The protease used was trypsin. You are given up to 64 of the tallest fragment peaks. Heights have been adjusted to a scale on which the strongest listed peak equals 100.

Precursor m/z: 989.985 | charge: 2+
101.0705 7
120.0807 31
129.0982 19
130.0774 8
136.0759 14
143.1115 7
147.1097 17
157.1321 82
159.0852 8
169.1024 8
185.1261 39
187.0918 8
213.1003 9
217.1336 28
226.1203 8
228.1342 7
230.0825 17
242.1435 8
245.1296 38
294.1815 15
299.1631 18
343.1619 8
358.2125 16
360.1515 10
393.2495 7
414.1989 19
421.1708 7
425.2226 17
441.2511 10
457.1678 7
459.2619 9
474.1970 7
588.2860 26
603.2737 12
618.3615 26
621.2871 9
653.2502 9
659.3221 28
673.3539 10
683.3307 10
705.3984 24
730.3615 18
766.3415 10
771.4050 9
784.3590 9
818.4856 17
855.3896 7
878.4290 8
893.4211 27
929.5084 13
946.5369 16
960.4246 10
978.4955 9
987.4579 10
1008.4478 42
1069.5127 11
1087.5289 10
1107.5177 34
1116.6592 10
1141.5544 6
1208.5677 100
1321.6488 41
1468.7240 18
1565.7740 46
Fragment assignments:
294.18  y2+ +FK
425.22  y3+ +M
588.29  y4+ +Y
659.32  y5+ +A
730.36  y6+ +A
893.42  y7+ +Y
1008.45  y8+ +D
1107.52  y9+ +V
1208.57  y10+ +T
1321.65  y11+ +I
1468.72  y12+ +F
1565.77  y13+ +P
185.13  b2+ +AI
414.20  b4+ +ND
771.41  b7+ +PFI
1069.51  b10-NH3+
157.13  a2+
217.13  internal PF-CO
228.13  internal IN
245.13  internal PF
343.16  internal IND
358.21  internal PFI
421.17  internal DYAA
459.26  internal PFIT
474.20  internal NDPF
673.35  internal PFITVD
120.08  imm F
136.08  imm Y
Possible identities:
  AINDPFITVDYAAYMFK [99%]
Mods: none | Formula: C94H135N19O26S | Calculated monoisotopic mass: 1977.9546 Da | Backbone bonds with an ion: 13 of 16 | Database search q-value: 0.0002 | Observed mass: 1977.955 Da